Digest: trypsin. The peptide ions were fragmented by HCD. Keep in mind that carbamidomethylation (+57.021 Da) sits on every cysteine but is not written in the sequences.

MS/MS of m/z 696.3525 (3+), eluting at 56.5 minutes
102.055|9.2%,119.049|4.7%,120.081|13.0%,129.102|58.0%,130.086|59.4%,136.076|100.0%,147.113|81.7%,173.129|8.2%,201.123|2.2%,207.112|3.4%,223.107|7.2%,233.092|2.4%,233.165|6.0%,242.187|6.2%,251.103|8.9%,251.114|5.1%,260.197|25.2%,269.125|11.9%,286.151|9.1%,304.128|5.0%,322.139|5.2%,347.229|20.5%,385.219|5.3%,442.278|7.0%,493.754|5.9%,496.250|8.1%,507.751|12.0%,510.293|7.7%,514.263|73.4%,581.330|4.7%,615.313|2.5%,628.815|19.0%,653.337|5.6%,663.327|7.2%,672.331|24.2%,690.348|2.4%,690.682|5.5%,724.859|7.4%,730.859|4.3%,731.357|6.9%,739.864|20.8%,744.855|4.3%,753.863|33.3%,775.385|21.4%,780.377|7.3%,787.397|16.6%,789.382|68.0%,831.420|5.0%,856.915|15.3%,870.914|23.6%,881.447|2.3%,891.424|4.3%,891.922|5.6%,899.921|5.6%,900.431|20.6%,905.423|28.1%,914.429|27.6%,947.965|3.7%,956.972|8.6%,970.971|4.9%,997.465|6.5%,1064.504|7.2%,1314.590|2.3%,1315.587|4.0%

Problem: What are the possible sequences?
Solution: ERIDTRNELESYAYSLK (prob. 99%)

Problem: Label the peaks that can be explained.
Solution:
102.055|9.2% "a1",119.049|4.7% "n/a",120.081|13.0% "n/a",129.102|58.0% "y1-18",130.086|59.4% "y1-17",136.076|100.0% "imm(Y)",147.113|81.7% "y1",173.129|8.2% "SL-28 internal",201.123|2.2% "SL internal",207.112|3.4% "n/a",223.107|7.2% "SY-28 internal",233.092|2.4% "SY-18 internal",233.165|6.0% "n/a",242.187|6.2% "y2-18",251.103|8.9% "SY internal",251.114|5.1% "n/a",260.197|25.2% "y2",269.125|11.9% "b2-17",286.151|9.1% "b2",304.128|5.0% "SYA-18 internal",322.139|5.2% "SYA internal",347.229|20.5% "y3",385.219|5.3% "RID internal",442.278|7.0% "n/a",493.754|5.9% "n/a",496.250|8.1% "b4-18",507.751|12.0% "b8^2",510.293|7.7% "y4",514.263|73.4% "b4",581.330|4.7% "y5",615.313|2.5% "b5",628.815|19.0% "b10^2",653.337|5.6% "y16^3",663.327|7.2% "b11-18^2",672.331|24.2% "b11^2",690.348|2.4% "prec-18^3",690.682|5.5% "prec-17^3",724.859|7.4% "n/a",730.859|4.3% "n/a",731.357|6.9% "n/a",739.864|20.8% "n/a",744.855|4.3% "b12-18^2",753.863|33.3% "b12^2",775.385|21.4% "n/a",780.377|7.3% "b13-18^2",787.397|16.6% "y13^2",789.382|68.0% "b13^2",831.420|5.0% "y7",856.915|15.3% "n/a",870.914|23.6% "b14^2",881.447|2.3% "n/a",891.424|4.3% "n/a",891.922|5.6% "n/a",899.921|5.6% "n/a",900.431|20.6% "n/a",905.423|28.1% "b15-18^2",914.429|27.6% "b15^2",947.965|3.7% "n/a",956.972|8.6% "n/a",970.971|4.9% "b16^2",997.465|6.5% "b8-17",1064.504|7.2% "n/a",1314.590|2.3% "n/a",1315.587|4.0% "n/a"